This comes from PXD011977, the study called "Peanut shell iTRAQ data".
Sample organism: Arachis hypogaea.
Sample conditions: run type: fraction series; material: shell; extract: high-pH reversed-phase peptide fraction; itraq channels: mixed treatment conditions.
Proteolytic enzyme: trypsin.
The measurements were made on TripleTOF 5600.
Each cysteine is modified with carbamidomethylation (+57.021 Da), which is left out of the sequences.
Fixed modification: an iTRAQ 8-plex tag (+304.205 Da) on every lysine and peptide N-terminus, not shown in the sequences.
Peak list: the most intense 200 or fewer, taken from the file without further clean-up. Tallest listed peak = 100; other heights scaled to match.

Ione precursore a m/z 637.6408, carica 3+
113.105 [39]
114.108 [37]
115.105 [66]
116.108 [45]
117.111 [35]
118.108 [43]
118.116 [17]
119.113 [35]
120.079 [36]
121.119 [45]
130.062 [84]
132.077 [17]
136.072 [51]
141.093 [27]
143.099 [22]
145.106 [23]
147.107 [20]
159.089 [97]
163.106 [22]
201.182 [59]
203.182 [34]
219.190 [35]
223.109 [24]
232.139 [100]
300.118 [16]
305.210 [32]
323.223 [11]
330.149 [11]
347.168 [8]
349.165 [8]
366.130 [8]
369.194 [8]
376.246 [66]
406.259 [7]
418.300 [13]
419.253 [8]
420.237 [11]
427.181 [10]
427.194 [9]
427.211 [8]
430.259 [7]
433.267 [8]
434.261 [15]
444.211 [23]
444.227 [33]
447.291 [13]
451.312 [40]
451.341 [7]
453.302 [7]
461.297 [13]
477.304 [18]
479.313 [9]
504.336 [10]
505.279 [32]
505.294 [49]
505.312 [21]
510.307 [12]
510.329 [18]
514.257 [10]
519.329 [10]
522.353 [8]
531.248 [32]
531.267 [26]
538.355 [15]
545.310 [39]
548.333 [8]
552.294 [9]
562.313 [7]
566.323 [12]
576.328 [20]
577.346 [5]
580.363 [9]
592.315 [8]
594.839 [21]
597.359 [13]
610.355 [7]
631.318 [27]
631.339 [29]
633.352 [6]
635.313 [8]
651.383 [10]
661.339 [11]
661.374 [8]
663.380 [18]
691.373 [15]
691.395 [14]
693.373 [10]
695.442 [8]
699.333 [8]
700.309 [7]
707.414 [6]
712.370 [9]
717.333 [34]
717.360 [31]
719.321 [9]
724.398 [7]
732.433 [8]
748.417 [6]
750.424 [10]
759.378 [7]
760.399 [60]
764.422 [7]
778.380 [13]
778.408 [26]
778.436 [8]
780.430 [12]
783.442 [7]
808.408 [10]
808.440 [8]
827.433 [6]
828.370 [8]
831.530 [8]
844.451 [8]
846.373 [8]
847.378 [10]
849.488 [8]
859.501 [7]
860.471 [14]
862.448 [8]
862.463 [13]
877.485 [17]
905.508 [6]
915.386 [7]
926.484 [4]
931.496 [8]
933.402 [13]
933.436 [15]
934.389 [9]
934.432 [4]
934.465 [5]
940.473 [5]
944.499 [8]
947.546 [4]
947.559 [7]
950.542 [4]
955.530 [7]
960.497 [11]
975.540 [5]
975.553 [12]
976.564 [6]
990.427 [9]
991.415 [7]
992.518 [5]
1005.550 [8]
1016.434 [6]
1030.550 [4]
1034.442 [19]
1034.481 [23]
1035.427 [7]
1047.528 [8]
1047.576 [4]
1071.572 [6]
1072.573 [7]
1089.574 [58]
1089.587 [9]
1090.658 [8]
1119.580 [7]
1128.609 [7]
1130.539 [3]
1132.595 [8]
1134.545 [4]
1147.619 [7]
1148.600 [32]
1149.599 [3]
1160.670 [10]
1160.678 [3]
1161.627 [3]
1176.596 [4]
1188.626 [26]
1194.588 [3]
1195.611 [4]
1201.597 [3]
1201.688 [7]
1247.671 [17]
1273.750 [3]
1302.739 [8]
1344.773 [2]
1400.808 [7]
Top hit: AEWSVTSEWSPDGR
Estimated probability: 0.99
Alternative assignments: n/a
Theoretical neutral mass: 1909.9113 Da | Explained intensity: 38% | Cleavages seen: 12 of 13 | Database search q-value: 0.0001 | Source protein: Eukaryotic translation initiation factor 2A (Ahy_B10g102878, A0A444X2Q7) | Protein's organism: Arachis hypogaea | Neutral mass: 1909.901 Da | Stretches of unproven order: G13-R14
Fragment ions: y2 232.14 | y3 347.17 | y4 444.23 | y5 531.25 | y6 717.33 | y7 846.37 | y8 933.40 | y9 1034.44 | b1 376.25 | b2 505.29 | b3 691.37 | b4 778.41 | b5 877.49 | b8 1194.59 | y4-NH3 427.19 | y6-H2O 699.33 | y6-NH3 700.31 | y7-H2O 828.37 | y8-H2O 915.39 | y9-H2O 1016.43 | b4-H2O 760.40 | b6-H2O 960.50 | b7-H2O 1047.53 | b8-H2O 1176.60 | a2 477.30 | a3 663.38 | SPD internal 300.12 | W immonium 159.09 | tag ion 305.21 | tag reporter 113.11 | tag reporter 114.11 | tag reporter 115.11 | tag reporter 116.11 | tag reporter 117.11 | tag reporter 118.11 | tag reporter 118.12 | tag reporter 119.11 | tag reporter 121.12